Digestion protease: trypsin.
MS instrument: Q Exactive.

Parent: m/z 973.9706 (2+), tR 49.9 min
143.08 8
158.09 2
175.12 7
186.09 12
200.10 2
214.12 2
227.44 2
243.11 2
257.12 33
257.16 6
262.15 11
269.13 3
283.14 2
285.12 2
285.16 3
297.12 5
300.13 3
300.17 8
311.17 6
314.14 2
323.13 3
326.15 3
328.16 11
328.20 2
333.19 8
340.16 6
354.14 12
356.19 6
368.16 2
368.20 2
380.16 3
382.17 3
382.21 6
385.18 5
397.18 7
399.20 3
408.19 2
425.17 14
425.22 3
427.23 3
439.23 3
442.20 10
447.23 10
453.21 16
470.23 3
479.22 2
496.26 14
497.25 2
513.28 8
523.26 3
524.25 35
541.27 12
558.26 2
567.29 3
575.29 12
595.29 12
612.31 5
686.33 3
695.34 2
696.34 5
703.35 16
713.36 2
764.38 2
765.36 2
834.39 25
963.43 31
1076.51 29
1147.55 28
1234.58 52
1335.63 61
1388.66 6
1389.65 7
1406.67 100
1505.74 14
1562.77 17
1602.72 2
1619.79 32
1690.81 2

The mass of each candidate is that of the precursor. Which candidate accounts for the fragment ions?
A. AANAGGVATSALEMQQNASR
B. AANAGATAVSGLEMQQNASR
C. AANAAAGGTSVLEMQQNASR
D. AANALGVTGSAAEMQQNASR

A, namely AANAGGVATSALEMQQNASR.

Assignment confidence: 99%
Identified fragments: b2 = 143.08, y1-NH3 = 158.09, y1 = 175.12, internal AN = 186.09, internal GGV = 214.12, internal QN = 243.11, b3 = 257.12, y2 = 262.15, internal AGGV = 285.16, internal NAGG = 300.13, a4 = 300.17, internal QNA = 314.14, b4 = 328.16, y3 = 333.19, b5-NH3 = 368.16, b5 = 385.18, b6 = 442.20, y4 = 447.23, a7 = 513.28, b7-H2O = 523.26, b7-NH3 = 524.25, b7 = 541.27, y5-NH3 = 558.26, y5 = 575.29, b8-NH3 = 595.29, b8 = 612.31, y6-NH3 = 686.33, b9-H2O = 695.34, b9-NH3 = 696.34, y6 = 703.35, b9 = 713.36, y7 = 834.39, y8 = 963.43, y9 = 1076.51, y10 = 1147.55, y11 = 1234.58, y12 = 1335.63, y13-H2O = 1388.66, y13-NH3 = 1389.65, y13 = 1406.67, y14 = 1505.74, y15 = 1562.77, y16 = 1619.79, y17 = 1690.81